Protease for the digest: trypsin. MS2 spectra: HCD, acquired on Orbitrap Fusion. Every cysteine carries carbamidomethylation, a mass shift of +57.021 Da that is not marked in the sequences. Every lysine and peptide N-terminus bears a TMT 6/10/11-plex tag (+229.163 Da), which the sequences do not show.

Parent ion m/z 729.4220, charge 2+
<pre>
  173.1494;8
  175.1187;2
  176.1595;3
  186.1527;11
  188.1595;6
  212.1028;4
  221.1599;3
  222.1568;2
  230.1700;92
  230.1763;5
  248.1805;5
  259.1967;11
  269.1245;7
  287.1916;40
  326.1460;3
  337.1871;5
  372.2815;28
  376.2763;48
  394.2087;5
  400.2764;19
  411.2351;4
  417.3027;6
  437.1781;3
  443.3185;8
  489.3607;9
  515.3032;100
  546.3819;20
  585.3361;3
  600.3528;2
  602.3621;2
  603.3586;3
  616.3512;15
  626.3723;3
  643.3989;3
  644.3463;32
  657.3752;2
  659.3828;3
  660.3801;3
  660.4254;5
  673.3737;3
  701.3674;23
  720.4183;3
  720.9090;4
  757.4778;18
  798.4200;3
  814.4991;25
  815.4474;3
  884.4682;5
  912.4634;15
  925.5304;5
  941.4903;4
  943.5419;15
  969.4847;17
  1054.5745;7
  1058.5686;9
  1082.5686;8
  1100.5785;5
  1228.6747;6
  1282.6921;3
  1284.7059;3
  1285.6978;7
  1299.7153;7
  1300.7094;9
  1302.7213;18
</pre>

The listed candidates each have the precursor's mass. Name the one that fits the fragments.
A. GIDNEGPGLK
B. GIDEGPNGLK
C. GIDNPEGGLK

GIDEGPNGLK, listed as B.

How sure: 99%
What each peak is:
b3 515.3032
tag ion 230.1700
y1 376.2763
b1 287.1916
b4 644.3463
a2 372.2815
y6 814.4991
b5 701.3674
y3 546.3819
b2 400.2764
y5 757.4778
b8 969.4847
b7 912.4634
y7 943.5419
a4 616.3512
a1 259.1967
y2 489.3607
y8 1058.5686
b9 1082.5686
a9 1054.5745
internal-GPN 269.1245
y7-18 925.5304
a7 884.4682
y4 660.4254
a8 941.4903
internal-PN 212.1028
prec-17^2 720.9090
y4-17 643.3989
prec-18^2 720.4183
b6 798.4200
internal-GPNG 326.1460
a5 673.3737